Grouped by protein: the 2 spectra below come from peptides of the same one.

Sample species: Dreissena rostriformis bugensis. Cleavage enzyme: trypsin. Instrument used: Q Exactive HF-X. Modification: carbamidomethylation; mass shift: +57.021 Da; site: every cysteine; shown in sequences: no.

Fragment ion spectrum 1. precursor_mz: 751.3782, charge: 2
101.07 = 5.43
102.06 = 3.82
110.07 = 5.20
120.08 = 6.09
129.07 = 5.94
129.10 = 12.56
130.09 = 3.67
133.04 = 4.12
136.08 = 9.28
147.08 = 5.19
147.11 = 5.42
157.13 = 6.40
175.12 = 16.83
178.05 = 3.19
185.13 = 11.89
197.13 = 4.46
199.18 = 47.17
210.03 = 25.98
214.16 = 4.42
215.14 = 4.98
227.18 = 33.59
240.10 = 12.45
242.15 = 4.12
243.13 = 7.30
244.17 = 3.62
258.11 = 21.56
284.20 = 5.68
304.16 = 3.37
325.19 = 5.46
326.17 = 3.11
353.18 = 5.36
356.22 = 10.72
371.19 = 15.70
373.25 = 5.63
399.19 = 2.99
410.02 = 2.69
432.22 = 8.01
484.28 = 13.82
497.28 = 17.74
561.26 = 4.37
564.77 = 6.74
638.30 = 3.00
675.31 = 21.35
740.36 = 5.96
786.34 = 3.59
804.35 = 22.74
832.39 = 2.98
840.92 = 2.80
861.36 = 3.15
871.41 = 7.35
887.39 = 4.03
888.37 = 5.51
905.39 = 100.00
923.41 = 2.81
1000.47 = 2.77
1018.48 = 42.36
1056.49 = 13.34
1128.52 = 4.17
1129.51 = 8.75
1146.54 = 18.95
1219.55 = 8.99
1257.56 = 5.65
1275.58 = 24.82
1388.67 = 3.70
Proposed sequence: LLEQITENEQER
Confidence: 0.99
Peak assignments: {"imm Q": 101.07, "imm E": 102.06, "y1": 175.12, "IT-H2O internal": 197.13, "a2": 199.18, "QI-CO internal": 214.16, "IT internal": 215.14, "b2": 227.18, "EQ-H2O internal": 240.10, "QI internal": 242.15, "LE internal": 243.13, "EQ internal": 258.11, "y2": 304.16, "LEQ-H2O internal": 353.18, "b3": 356.22, "LEQ internal": 371.19, "y3": 432.22, "b4": 484.28, "y4": 561.26, "y9-H2O^2+": 564.77, "y5": 675.31, "y6-H2O": 786.34, "y6": 804.35, "y7-H2O": 887.39, "y7-NH3": 888.37, "y7": 905.39, "y8-H2O": 1000.47, "y8": 1018.48, "y9-H2O": 1128.52, "y9-NH3": 1129.51, "y9": 1146.54, "y10-H2O": 1257.56, "y10": 1275.58, "y11": 1388.67}

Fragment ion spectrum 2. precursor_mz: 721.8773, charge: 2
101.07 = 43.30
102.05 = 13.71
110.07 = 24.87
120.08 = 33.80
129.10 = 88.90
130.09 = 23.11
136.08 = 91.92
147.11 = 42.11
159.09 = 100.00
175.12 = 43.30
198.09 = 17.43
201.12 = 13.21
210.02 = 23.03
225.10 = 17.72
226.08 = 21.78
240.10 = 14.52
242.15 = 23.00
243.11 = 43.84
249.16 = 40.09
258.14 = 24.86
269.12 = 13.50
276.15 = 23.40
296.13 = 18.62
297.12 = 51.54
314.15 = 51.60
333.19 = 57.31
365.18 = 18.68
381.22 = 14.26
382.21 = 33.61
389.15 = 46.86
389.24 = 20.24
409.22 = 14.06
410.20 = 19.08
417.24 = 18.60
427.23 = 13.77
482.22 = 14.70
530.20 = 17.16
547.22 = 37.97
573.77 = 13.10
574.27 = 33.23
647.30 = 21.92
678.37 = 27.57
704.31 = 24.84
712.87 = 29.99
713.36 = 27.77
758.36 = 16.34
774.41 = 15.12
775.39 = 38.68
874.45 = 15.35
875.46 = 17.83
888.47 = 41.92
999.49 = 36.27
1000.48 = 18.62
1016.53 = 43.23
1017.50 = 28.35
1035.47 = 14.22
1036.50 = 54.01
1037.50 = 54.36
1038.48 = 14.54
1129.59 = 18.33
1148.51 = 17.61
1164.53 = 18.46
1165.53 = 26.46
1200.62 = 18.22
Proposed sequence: QNAIQIQEEIEK
Confidence: 0.99
Peak assignments: {"a1": 101.07, "imm E": 102.05, "y1-H2O": 129.10, "y1-NH3": 130.09, "y1": 147.11, "b2-H2O": 225.10, "b2-NH3": 226.08, "IQ internal": 242.15, "b2": 243.11, "y2-H2O": 258.14, "y2": 276.15, "b3-H2O": 296.13, "b3-NH3": 297.12, "b3": 314.15, "y3": 389.24, "b4-H2O": 409.22, "b4-NH3": 410.20, "b4": 427.23, "precursor-H2O^2+": 712.87, "precursor-NH3^2+": 713.36, "y6-NH3": 758.36, "y6": 775.39, "y7": 888.47, "y8-NH3": 999.49, "y8": 1016.53, "b9-H2O": 1036.50, "b9-NH3": 1037.50, "y9": 1129.59}

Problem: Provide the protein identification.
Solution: Cilia- and flagella-associated protein 45 (DPMN_193843, A0A9D3Y6I8, Dreissena polymorpha).

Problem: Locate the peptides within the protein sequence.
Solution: QNAIQIQEEIEK (244-255), LLEQITENEQER (268-279).

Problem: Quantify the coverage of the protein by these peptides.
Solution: 24 of 553 residues; coverage 4%.